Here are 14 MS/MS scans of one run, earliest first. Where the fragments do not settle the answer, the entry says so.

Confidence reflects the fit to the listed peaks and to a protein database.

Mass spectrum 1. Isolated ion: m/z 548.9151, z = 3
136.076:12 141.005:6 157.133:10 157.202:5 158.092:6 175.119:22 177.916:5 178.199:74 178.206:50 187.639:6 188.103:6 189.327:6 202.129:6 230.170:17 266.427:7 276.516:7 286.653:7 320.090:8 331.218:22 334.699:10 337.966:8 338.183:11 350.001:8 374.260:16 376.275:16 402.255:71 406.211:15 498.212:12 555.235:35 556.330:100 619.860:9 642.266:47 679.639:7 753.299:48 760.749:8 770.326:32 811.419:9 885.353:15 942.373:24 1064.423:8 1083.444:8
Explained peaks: imm(Y) at 136.08; y1-NH3 at 158.09; y1 at 175.12; cleaved tag at 230.17; int M(+15.99)GD at 320.09; b1 at 331.22; y2 at 338.18; a2 at 374.26; b2 at 402.26; y3 at 498.21; y4 at 555.24; b4 at 556.33; y5 at 642.27; y6-NH3 at 753.30; y6 at 770.33; b7-CH4SO at 811.42; y7 at 885.35; y8 at 942.37
Best candidate: (+229.16)-TAPGM(+15.99)GDQSGC(+57.02)YR (confidence 0.99)
Modifications: a TMT 6/10/11-plex tag on the N-terminus, oxidation on M5 and carbamidomethylation on C11
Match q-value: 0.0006

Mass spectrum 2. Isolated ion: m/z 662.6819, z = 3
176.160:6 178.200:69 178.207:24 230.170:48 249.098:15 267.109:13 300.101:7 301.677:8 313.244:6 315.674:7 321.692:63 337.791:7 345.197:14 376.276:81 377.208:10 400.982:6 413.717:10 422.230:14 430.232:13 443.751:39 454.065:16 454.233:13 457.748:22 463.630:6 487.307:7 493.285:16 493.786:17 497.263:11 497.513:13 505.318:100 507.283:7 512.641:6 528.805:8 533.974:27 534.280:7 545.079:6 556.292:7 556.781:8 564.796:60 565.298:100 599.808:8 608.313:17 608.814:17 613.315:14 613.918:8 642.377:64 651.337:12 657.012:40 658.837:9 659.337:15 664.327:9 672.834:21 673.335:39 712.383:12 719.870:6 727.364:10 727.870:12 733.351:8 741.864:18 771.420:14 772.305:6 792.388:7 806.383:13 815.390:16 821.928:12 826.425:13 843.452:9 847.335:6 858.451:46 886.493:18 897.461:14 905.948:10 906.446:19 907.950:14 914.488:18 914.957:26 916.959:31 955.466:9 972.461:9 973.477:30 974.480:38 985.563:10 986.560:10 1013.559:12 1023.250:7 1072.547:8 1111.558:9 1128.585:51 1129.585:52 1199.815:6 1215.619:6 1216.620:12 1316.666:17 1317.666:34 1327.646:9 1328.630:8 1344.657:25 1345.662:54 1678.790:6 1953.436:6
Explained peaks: cleaved tag at 230.17; int EH-H2O at 249.10; int EH at 267.11; b3^2 at 315.67; y3^2 at 321.69; b1 at 345.20; y1 at 376.28; y4-H2O^2 at 377.21; b5-NH3^2 at 413.72; b5^2 at 422.23; b6^2 at 457.75; y2-H2O at 487.31; y2 at 505.32; b7^2 at 507.28; b8^2 at 564.80; b9^2 at 608.31; b9^2 iso1 at 608.81; b3-NH3 at 613.32; y3 at 642.38; prec-NH3^3 at 657.01; b10^2 at 672.83; b4-NH3 at 712.38; y4 at 771.42; b5-NH3 at 826.43; b5 at 843.45; y5 at 858.45; a6 at 886.49; b6-NH3 at 897.46; b6 at 914.49; y6-H2O at 955.47; y6 at 973.48; a7 at 985.56; a7 iso1 at 986.56; b7 at 1013.56; y7 at 1072.55; b8-NH3 at 1111.56; b8 at 1128.59; b8 iso1 at 1129.59; b9 at 1215.62; a10 at 1316.67; b10 at 1344.66
Best candidate: (+229.16)-DREVNAVDSEHEK(+229.16) (confidence 0.99)
Modifications: a TMT 6/10/11-plex tag on the N-terminus and a TMT 6/10/11-plex tag on K13
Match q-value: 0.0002

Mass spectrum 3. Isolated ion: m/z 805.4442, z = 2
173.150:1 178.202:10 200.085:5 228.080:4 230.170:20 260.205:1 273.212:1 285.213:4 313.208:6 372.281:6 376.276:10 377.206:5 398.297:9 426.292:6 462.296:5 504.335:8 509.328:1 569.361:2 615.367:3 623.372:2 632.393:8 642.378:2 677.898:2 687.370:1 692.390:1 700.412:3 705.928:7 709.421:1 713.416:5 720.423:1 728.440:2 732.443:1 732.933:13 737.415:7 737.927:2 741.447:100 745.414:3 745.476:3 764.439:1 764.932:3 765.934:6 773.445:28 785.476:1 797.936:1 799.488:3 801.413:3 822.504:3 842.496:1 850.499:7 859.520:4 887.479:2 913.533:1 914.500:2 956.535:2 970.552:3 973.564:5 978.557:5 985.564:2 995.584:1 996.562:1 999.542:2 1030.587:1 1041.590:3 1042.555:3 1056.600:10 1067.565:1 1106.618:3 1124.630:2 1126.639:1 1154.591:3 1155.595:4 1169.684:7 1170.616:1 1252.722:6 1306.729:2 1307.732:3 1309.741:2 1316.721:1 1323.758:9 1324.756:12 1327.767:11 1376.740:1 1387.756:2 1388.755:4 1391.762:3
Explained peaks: cleaved tag at 230.17; y1 at 376.28; b1 at 377.21; b2-CH4SO at 426.29; a2 at 462.30; y2 at 504.34; y3-NH3 at 615.37; y3 at 632.39; b4-CH4SO at 687.37; y4 at 745.48; prec-CH4SO^2 at 773.45; b5-CH4SO at 801.41; y5-NH3 at 842.50; y5 at 859.52; b6-CH4SO at 914.50; y6-NH3 at 956.54; y6 at 973.56; b7-CH4SO at 1042.56; y7-CH4SO at 1056.60; y8-CH4SO at 1169.68; b8-CH4SO at 1170.62
Best candidate: (+229.16)-M(+15.99)IM(+15.99)NNIQQK(+229.16) (confidence 0.90)
Modifications: a TMT 6/10/11-plex tag on the N-terminus, oxidation on M1, oxidation on M3 and a TMT 6/10/11-plex tag on K9
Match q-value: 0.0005

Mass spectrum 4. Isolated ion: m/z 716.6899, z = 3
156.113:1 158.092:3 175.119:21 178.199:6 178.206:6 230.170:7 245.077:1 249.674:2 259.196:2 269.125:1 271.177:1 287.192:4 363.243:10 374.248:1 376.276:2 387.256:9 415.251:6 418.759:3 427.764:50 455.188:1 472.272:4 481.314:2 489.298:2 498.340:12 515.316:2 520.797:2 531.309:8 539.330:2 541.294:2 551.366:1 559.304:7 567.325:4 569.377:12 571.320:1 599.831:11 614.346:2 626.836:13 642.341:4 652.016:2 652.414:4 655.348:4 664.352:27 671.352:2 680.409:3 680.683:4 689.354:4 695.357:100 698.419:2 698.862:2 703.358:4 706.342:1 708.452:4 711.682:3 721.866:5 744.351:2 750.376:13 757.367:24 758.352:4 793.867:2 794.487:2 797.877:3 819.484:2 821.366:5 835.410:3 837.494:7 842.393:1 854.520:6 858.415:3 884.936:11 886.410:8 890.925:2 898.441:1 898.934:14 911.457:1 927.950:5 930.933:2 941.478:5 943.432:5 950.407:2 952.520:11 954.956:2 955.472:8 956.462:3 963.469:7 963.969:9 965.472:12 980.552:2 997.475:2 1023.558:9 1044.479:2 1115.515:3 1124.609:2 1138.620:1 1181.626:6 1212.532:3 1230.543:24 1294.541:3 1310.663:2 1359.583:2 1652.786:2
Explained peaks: y1-NH3 at 158.09; y1 at 175.12; cleaved tag at 230.17; int DE at 245.08; y4^2 at 249.67; a1 at 259.20; y2-NH3 at 271.18; b1 at 287.19; y6^2 at 363.24; a2 at 387.26; b2 at 415.25; y7-H2O^2 at 418.76; y7^2 at 427.76; b3 at 472.27; y4-NH3 at 481.31; y4 at 498.34; y9^2 at 520.80; a4 at 531.31; b4-H2O at 541.29; b4 at 559.30; y5 at 569.38; y10^2 at 571.32; y11^2 at 599.83; b5-CH4SO at 642.34; y12-H2O^2 at 655.35; y12^2 at 664.35; prec-CH4SO^3 at 695.36; b5 at 706.34; y6-NH3 at 708.45; y13^2 at 721.87; b6-CH4SO at 757.37; b6 at 821.37; y7-NH3 at 837.49; y7 at 854.52; b7-CH4SO at 886.41; b16^2 at 930.93; b8-CH4SO at 943.43; b7 at 950.41; y8-NH3 at 952.52; y9-NH3 at 1023.56; b9-CH4SO at 1044.48; b10-CH4SO at 1115.52; y10-NH3 at 1124.61; y11-NH3 at 1181.63; b11-CH4SO at 1230.54; b11 at 1294.54; y12-NH3 at 1310.66; b12-CH4SO at 1359.58
Best candidate: (+229.16)-GQGSM(+15.99)DEGTADERAPLIR (confidence 0.99)
Modifications: a TMT 6/10/11-plex tag on the N-terminus and oxidation on M5
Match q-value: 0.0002

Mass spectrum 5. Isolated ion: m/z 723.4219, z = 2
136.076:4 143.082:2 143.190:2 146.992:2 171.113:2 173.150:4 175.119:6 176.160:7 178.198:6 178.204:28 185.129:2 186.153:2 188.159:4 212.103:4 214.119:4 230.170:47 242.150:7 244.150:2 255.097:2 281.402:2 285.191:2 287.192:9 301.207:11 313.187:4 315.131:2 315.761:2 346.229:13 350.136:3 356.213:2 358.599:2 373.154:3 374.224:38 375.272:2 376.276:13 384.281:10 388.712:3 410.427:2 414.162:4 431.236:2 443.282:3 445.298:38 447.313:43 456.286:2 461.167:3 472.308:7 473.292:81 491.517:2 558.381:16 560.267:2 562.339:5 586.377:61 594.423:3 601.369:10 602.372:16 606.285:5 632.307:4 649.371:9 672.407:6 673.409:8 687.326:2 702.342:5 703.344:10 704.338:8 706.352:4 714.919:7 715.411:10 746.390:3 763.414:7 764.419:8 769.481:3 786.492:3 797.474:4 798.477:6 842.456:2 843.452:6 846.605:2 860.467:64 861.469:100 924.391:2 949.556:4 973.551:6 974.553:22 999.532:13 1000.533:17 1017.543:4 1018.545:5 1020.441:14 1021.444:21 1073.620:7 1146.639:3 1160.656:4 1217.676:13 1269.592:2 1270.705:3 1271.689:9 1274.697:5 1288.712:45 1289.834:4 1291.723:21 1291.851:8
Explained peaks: cleaved tag at 230.17; b1 at 301.21; y1 at 376.28; a3 at 445.30; b3 at 473.29; a4 at 558.38; b4 at 586.38; y4 at 649.37; y5-NH3 at 746.39; y5 at 763.41; a6 at 769.48; b6 at 797.47; y6-H2O at 842.46; y6 at 860.47; y7 at 973.55
Best candidate: (+229.16)-AATLPNTGDK(+229.16) (confidence 0.99)
Modifications: a TMT 6/10/11-plex tag on the N-terminus and a TMT 6/10/11-plex tag on K10
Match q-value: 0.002

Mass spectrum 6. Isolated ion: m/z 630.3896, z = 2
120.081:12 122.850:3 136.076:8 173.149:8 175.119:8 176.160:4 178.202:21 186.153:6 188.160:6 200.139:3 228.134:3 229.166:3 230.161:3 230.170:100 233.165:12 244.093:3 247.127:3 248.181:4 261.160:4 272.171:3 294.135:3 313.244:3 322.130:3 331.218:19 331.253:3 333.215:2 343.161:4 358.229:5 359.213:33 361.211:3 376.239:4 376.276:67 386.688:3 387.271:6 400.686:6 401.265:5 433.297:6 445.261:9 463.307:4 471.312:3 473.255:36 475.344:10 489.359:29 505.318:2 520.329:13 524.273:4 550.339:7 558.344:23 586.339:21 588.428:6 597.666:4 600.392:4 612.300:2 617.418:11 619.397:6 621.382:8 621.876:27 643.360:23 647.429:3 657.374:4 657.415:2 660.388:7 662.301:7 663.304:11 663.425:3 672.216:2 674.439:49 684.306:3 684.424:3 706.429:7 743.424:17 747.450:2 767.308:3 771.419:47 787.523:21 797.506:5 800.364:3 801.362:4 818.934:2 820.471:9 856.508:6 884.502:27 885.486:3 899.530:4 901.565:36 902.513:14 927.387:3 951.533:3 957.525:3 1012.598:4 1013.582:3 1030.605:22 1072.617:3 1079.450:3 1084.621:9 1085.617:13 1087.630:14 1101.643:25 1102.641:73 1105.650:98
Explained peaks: int NL-CO at 200.14; int NL at 228.13; cleaved tag at 230.17; a1 at 331.22; b1 at 359.21; y1 at 376.28; a2 at 445.26; b2 at 473.26; y2 at 489.36; a3 at 558.34; b3 at 586.34; y3-NH3 at 600.39; y3 at 617.42; prec-H2O^2 at 621.38; prec-NH3^2 at 621.88; b4 at 643.36; y4-NH3 at 657.42; y4 at 674.44; a5 at 743.42; b5 at 771.42; y5 at 787.52; a6 at 856.51; b6 at 884.50; y6 at 901.57
Best candidate: (+229.16)-ENLGQLK(+229.16) (confidence 0.90)
Modifications: a TMT 6/10/11-plex tag on the N-terminus and a TMT 6/10/11-plex tag on K7
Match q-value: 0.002

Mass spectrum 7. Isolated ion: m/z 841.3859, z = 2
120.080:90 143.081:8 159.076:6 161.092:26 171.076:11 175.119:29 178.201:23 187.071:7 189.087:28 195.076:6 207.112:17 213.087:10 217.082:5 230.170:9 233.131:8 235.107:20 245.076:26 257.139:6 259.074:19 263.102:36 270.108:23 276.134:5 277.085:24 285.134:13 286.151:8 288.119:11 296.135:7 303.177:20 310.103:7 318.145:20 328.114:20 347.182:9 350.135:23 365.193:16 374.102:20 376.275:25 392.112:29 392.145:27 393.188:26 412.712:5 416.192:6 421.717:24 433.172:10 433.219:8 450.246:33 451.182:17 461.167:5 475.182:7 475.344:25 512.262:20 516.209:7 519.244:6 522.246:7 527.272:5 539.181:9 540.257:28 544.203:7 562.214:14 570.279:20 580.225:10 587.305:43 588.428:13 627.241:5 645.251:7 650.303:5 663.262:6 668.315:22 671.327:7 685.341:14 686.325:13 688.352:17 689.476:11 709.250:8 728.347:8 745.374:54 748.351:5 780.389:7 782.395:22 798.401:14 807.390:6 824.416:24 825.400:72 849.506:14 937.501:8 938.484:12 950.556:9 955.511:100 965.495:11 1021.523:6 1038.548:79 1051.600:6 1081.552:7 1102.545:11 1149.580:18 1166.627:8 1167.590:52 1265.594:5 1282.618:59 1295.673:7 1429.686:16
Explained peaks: none made
Best candidate: unknown

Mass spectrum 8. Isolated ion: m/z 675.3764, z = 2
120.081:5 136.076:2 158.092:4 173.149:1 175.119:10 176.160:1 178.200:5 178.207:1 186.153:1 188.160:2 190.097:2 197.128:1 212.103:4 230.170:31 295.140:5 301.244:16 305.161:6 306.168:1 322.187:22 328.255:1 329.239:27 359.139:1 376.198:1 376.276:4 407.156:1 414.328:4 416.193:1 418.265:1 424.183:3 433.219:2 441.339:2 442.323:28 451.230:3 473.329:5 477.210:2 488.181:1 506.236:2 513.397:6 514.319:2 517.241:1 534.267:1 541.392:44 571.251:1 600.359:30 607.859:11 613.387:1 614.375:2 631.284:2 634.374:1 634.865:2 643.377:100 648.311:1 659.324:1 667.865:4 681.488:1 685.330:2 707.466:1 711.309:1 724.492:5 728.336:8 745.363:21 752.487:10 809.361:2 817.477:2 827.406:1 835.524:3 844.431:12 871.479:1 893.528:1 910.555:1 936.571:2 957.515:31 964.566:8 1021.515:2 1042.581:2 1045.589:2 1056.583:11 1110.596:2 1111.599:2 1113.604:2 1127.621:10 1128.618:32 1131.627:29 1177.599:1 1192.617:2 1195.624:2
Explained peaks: imm(F) at 120.08; y1-NH3 at 158.09; y1 at 175.12; cleaved tag at 230.17; a1 at 301.24; y2-NH3 at 305.16; y2 at 322.19; b1 at 329.24; int PNM(+15.99) at 359.14; a2 at 414.33; y3-H2O at 433.22; b2 at 442.32; y3 at 451.23; int PNM(+15.99)E at 488.18; a3 at 513.40; y4-CH4SO at 534.27; b3 at 541.39; prec-CH4SO^2 at 643.38; y5-CH4SO at 648.31; a5 at 724.49; y6-CH4SO at 745.36; b5 at 752.49; y6 at 809.36; b6-CH4SO at 835.52; y7-CH4SO at 844.43; y8-CH4SO at 957.52; b7-CH4SO at 964.57; y8 at 1021.52
Best candidate: (+229.16)-VIVPNM(+15.99)EFR (confidence 0.99)
Modifications: a TMT 6/10/11-plex tag on the N-terminus and oxidation on M6
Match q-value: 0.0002

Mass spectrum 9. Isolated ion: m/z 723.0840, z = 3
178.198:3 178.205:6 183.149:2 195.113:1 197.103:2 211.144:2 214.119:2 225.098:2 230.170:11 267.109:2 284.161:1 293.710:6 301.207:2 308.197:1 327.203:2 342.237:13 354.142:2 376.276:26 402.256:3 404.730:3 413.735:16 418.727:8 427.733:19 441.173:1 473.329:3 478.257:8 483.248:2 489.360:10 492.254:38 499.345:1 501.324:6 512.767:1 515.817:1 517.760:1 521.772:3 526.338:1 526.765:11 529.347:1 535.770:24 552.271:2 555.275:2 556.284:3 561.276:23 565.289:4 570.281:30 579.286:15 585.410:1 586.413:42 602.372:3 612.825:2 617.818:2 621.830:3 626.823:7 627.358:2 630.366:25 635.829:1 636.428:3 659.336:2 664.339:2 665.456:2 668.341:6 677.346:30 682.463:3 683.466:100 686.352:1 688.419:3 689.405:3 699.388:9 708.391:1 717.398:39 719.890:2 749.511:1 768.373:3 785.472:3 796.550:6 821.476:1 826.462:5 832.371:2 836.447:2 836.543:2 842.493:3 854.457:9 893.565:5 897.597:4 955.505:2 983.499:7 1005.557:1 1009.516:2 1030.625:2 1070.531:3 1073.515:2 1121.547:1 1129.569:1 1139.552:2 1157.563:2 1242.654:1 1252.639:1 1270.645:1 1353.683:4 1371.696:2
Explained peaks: int LP-CO at 183.15; int PP at 195.11; int SH-CO at 197.10; int LP at 211.14; int SH at 225.10; cleaved tag at 230.17; int HE at 267.11; y3^2 at 293.71; b1 at 301.21; int LPP at 308.20; y4^2 at 342.24; int ESH at 354.14; y1 at 376.28; b2 at 402.26; b6-H2O^2 at 418.73; b6^2 at 427.73; int SHES at 441.17; a3 at 473.33; b7-H2O^2 at 483.25; y2 at 489.36; b7^2 at 492.25; b3 at 501.32; b8-H2O^2 at 526.77; b8^2 at 535.77; b9-H2O^2 at 570.28; b9^2 at 579.29; y3 at 586.41; a4 at 602.37; b10-H2O^2 at 626.82; b4 at 630.37; b10^2 at 635.83; y4-H2O at 665.46; b11-H2O^2 at 677.35; y4 at 683.47; b11^2 at 686.35; a5 at 689.41; b5-H2O at 699.39; b5 at 717.40; y5 at 796.55; a6 at 826.46; b6-H2O at 836.45; b6 at 854.46; y6 at 897.60; a7 at 955.51; b7 at 983.50; b8 at 1070.53; a9 at 1129.57; b9-H2O at 1139.55; b9 at 1157.56; a10 at 1242.65; b10-H2O at 1252.64; b10 at 1270.65; b11-H2O at 1353.68; b11 at 1371.70
Best candidate: (+229.16)-ATVESHESSLTLPPIK(+229.16) (confidence 0.99)
Modifications: a TMT 6/10/11-plex tag on the N-terminus and a TMT 6/10/11-plex tag on K16
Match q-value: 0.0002

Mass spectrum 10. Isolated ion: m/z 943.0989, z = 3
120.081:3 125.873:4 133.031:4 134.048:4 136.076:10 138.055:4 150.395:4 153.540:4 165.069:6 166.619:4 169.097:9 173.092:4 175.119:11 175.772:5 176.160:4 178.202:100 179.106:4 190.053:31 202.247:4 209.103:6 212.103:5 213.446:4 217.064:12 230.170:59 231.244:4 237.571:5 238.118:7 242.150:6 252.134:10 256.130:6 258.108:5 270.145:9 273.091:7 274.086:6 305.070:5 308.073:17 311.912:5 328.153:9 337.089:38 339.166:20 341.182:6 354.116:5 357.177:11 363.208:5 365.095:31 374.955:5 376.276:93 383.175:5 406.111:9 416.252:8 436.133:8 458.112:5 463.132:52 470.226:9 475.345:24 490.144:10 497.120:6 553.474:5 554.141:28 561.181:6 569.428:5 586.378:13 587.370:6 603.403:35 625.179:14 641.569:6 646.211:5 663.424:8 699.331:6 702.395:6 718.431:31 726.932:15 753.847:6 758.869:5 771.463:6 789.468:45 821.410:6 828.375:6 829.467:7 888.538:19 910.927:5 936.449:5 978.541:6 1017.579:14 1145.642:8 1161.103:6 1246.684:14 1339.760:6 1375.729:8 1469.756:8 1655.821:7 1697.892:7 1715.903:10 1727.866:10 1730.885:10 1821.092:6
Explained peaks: b1 at 190.05; cleaved tag at 230.17; int APS-H2O at 238.12; int PAT-H2O at 252.13; int APS at 256.13; int PAT at 270.15; b2-CH4SO at 273.09; b2 at 337.09; int QEV-H2O at 339.17; int PATA at 341.18; int QEV at 357.18; int M(+15.99)C(+57.02)G at 365.10; y1 at 376.28; int M(+15.99)C(+57.02)GA at 436.13; int PATAE at 470.23; y2 at 475.35; b4-CH4SO at 490.14; b3 at 497.12; b4 at 554.14; b5-CH4SO at 561.18; y3-NH3 at 586.38; y3 at 603.40; b5 at 625.18; y4 at 718.43; y5-H2O at 771.46; y5 at 789.47; y6 at 888.54; y7 at 1017.58; y8 at 1145.64; y9 at 1246.68; y10 at 1375.73; y14-H2O at 1697.89; y14 at 1715.90
Best candidate: (+42.01)-M(+15.99)M(+15.99)C(+57.02)GAPSATMPATAETQEVADQVK(+229.16) (confidence 0.99)
Modifications: acetylation on the N-terminus, oxidation on M1, oxidation on M2, carbamidomethylation on C3 and a TMT 6/10/11-plex tag on K24
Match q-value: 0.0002

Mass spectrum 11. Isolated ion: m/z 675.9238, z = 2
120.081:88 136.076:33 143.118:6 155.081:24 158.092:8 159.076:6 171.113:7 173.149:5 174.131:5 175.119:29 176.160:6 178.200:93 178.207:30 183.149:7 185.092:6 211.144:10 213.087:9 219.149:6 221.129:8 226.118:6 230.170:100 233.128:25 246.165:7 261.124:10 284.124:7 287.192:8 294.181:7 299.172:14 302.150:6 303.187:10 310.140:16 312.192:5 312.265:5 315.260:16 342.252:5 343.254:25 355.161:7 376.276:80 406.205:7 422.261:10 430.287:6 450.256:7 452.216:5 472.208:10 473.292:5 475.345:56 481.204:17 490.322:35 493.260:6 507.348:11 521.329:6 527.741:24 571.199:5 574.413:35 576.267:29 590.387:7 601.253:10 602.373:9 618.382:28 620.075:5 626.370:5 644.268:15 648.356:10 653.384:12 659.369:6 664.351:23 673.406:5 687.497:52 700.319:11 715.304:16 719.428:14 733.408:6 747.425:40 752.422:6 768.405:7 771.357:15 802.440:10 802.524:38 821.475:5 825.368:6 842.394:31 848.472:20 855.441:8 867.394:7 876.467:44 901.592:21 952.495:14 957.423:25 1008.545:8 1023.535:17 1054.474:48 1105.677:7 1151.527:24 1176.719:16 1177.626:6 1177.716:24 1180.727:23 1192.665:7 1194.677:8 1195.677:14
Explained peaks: none made
Best candidate: no peptide assigned
Part of the spectrum fits: (+229.16)-LFQEEFPGIPYPPDAAVEC(+57.02)HR (4+), giving y1 at 175.12; y3 at 472.21; b2 at 490.32; y4 at 601.25; b3 at 618.38; y5 at 700.32; b4 at 747.43; y6 at 771.36; y7 at 842.39; b5 at 876.47; y8 at 957.42; b6 at 1023.54; y9 at 1054.47; y10 at 1151.53

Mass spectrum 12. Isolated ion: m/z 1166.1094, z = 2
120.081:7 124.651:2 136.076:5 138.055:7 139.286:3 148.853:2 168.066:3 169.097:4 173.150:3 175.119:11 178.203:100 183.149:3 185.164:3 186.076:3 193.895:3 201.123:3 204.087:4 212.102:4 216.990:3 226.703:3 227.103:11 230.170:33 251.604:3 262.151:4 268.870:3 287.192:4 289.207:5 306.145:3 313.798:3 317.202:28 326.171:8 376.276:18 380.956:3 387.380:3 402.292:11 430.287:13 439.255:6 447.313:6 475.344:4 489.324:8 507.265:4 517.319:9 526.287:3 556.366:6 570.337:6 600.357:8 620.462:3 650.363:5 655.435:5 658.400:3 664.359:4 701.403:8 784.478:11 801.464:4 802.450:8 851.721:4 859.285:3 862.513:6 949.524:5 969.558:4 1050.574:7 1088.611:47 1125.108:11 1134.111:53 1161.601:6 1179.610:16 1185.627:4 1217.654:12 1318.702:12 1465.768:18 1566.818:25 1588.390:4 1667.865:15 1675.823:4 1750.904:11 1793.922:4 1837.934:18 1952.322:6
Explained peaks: imm(F) at 120.08; y1 at 175.12; cleaved tag at 230.17; y2 at 262.15; a1 at 289.21; b1 at 317.20; int PEV at 326.17; a2 at 402.29; b2 at 430.29; int PEVL at 439.26; a3 at 489.32; b3 at 517.32; b4-CH4SO at 600.36; y5 at 650.36; b4 at 664.36; b5-CH4SO at 701.40; b6-CH4SO at 802.45; y7 at 862.51; b7-CH4SO at 949.52; b8-CH4SO at 1050.57; y9 at 1088.61; prec-CH4SO^2 at 1134.11; b9-CH4SO at 1179.61; y10 at 1217.65; y11 at 1318.70; y12 at 1465.77; y13 at 1566.82; y14 at 1667.87; y15-CH4SO at 1750.90; y16-CH4SO at 1837.93
Best candidate: (+229.16)-SISM(+15.99)TTFTEPEVLFLQSR (confidence 0.99)
Modifications: a TMT 6/10/11-plex tag on the N-terminus and oxidation on M4
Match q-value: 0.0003

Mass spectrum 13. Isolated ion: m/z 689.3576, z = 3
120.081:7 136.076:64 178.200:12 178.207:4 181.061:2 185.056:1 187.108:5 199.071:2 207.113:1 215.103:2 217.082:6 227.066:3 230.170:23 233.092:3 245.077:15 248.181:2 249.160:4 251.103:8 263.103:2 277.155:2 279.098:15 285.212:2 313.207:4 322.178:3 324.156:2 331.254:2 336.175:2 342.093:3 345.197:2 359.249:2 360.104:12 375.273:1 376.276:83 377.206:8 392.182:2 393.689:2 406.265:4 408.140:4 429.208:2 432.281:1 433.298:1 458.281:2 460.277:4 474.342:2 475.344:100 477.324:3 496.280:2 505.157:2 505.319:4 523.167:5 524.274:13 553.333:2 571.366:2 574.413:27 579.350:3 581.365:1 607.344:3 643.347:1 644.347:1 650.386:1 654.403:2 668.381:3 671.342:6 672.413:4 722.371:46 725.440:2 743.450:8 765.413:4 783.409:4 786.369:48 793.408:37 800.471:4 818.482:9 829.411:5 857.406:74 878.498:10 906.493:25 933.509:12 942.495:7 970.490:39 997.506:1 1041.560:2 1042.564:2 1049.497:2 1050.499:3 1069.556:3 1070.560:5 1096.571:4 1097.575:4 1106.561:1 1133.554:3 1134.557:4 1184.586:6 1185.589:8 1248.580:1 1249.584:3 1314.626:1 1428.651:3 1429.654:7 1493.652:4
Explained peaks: imm(F) at 120.08; imm(Y) at 136.08; int DV-CO at 187.11; int DV at 215.10; int DE-CO at 217.08; int DE-H2O at 227.07; cleaved tag at 230.17; int DE at 245.08; int LY-CO at 249.16; int YD-CO at 251.10; int FD at 263.10; int LY at 277.16; int YD at 279.10; int DED-H2O at 342.09; y1-NH3 at 359.25; int DED at 360.10; y1 at 376.28; b1 at 377.21; int LYD at 392.18; int YDE at 408.14; b2-CH4SO at 460.28; y2 at 475.34; a2 at 496.28; int YDED at 523.17; b2 at 524.27; y3 at 574.41; b3-CH4SO at 607.34; a3 at 643.35; b3 at 671.34; y4-NH3 at 672.41; b4-CH4SO at 722.37; b4 at 786.37; b5-CH4SO at 793.41; y5-H2O at 800.47; y5 at 818.48; a5 at 829.41; b5 at 857.41; b6-CH4SO at 906.49; y6 at 933.51; a6 at 942.50; b6 at 970.49; b7-CH4SO at 1069.56; y7 at 1096.57; y7 iso1 at 1097.58; b7 at 1133.55; b7 iso1 at 1134.56; b8-CH4SO at 1184.59; b8-CH4SO iso1 at 1185.59; b8 at 1248.58; b10-CH4SO at 1428.65
Best candidate: (+229.16)-M(+15.99)FFDALYDEDVVK(+229.16) (confidence 0.99)
Modifications: a TMT 6/10/11-plex tag on the N-terminus, oxidation on M1 and a TMT 6/10/11-plex tag on K13
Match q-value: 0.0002

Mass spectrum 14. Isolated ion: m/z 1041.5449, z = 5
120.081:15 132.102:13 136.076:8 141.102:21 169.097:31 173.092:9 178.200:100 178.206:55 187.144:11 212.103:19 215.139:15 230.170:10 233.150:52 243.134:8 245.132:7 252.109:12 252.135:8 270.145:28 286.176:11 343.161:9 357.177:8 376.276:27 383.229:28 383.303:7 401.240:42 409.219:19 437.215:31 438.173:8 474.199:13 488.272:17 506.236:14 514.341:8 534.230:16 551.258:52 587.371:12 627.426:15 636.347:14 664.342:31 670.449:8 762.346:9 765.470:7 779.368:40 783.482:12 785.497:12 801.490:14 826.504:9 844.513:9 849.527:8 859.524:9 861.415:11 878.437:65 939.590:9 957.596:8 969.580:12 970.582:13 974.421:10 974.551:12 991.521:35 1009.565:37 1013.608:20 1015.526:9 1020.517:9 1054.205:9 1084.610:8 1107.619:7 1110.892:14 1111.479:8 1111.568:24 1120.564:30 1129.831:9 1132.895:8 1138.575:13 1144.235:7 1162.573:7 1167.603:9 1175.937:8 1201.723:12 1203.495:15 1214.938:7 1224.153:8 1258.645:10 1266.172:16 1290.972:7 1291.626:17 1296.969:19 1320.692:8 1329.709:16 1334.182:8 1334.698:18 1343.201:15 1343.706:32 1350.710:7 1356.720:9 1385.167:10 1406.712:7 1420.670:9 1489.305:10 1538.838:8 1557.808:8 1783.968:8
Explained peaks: none made
Best candidate: unassigned

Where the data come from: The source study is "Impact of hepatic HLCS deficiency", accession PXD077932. The analysed material came from Mus musculus. Conditions of this sample: run type: fraction series; material: liver; genotype: Hlcs floxed; time: 24 h fasted; tmt mix: eGFP-injected control and iCre-injected Hlcs liver knockout; fraction: 4. Digest: trypsin. How were the spectra acquired? On Orbitrap Fusion Lumos, using HCD.